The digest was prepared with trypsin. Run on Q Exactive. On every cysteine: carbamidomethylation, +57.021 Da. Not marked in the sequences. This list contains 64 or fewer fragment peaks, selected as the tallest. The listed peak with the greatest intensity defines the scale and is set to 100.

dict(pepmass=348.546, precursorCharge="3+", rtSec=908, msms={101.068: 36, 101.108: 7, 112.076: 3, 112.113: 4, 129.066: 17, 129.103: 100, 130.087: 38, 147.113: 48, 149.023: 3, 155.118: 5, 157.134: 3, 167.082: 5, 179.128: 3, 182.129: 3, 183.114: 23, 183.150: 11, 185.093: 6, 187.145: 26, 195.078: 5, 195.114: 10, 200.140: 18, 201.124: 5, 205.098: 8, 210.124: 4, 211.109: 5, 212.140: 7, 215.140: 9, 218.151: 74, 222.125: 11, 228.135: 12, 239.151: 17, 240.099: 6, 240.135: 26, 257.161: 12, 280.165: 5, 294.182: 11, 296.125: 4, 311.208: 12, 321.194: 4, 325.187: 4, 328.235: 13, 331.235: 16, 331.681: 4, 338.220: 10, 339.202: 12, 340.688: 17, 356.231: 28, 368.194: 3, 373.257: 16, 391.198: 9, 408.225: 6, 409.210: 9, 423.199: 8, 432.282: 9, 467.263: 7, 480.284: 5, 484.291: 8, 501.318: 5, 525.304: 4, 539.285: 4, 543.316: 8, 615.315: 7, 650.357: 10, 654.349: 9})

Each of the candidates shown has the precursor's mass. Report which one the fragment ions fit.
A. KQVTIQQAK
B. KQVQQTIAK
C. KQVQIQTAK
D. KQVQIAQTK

B, namely KQVQQTIAK. Matched fragment ions of the b and y series: 5 for A, 7 for B, 5 for C and 4 for D.

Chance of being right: 0.99
Ions assigned: 101.108 = a1 | 129.103 = y1-H2O | 130.087 = y1-NH3 | 147.113 = y1 | 187.145 = internal-TI-CO | 200.140 = y2-H2O | 201.124 = y2-NH3 | 215.140 = internal-TI | 218.151 = y2 | 228.135 = internal-QV | 239.151 = b2-H2O | 240.135 = b2-NH3 | 257.161 = b2 | 328.235 = a3 | 331.235 = y3 | 338.220 = b3-H2O | 339.202 = b3-NH3 | 356.231 = b3 | 432.282 = y4 | 467.263 = b4-NH3 | 484.291 = b4 | 543.316 = y5-NH3